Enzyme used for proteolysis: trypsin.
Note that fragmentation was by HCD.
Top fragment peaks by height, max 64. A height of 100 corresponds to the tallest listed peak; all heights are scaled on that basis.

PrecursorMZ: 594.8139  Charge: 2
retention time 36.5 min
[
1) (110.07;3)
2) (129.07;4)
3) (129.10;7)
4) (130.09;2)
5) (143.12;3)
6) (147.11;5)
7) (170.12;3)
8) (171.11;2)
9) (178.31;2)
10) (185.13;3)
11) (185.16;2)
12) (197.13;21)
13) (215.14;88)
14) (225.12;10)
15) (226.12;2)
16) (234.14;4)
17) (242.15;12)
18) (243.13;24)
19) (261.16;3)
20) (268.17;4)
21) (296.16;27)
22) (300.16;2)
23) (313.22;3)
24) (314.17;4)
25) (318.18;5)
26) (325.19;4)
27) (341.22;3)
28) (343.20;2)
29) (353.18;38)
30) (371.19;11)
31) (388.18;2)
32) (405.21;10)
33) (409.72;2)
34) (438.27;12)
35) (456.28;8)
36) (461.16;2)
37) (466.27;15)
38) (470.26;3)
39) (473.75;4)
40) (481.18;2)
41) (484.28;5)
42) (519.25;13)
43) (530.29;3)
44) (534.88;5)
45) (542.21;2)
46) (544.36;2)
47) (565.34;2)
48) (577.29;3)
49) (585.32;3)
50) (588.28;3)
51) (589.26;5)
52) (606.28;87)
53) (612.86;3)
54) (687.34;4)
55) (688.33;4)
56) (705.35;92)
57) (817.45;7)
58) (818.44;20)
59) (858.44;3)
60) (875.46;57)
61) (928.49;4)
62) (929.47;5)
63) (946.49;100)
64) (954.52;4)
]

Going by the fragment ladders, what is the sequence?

For precursor m/z 594.8139 and charge 2+: neutral mass 1187.613 Da.

y series, C-terminal end first, starting from the mass of water plus a proton (19.018):
y1 147.11: +128.09 = K
y2 261.16: +114.05 = N
y3 318.18: +57.02 = G
y4 405.21: +87.03 = S
y5 519.25: +114.04 = N
y6 606.28: +87.03 = S
y7 705.35: +99.07 = V
y8 818.44: +113.09 = L/I
y9 875.46: +57.02 = G
y10 946.49: +71.03 = A
What remains between the final y ion and the whole peptide (MH+)? 242.13 = tentatively E + L/I, or K + N, order unknown

b ladder, starting at 1.007 for a proton, read from the N-terminus:
b2 243.13: +242.12 = tentatively E + L/I, or K + N, order unknown
b3 314.17: +71.04 = A
b4 371.19: +57.02 = G
b5 484.28: +113.09 = L/I

Result: [242.12]AGLVSNSGNK, incomplete where a mass is shown. Read L as L or I.

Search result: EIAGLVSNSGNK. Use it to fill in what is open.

The gap of 242.12 is EI, calculated 242.127.
Whole peptide: calculated 1187.615 Da, measured 1187.613.

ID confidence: 0.99
Interpreted peaks:
946.49	y10
705.35	y7
215.14	a2
606.28	y6
875.46	y9
353.18	y7^2
296.16	b3-H2O
243.13	b2
818.44	y8
466.27	b5-H2O
519.25	y5
242.15	internal IAG
371.19	b4
225.12	b2-H2O
405.21	y4
456.28	a5
129.10	y1-H2O
318.18	y3
147.11	y1
589.26	y6-NH3
484.28	b5
929.47	y10-NH3
473.75	y10^2
688.33	y7-NH3
129.07	internal AG
314.17	b3
687.34	y7-H2O
858.44	y9-NH3
341.22	internal AGLV
261.16	y2
530.29	y11^2
143.12	internal GL-CO
588.28	y6-H2O
185.13	internal IA
565.34	b6-H2O
388.18	y4-NH3
171.11	internal GL
130.09	y1-NH3
409.72	y8^2
343.20	a4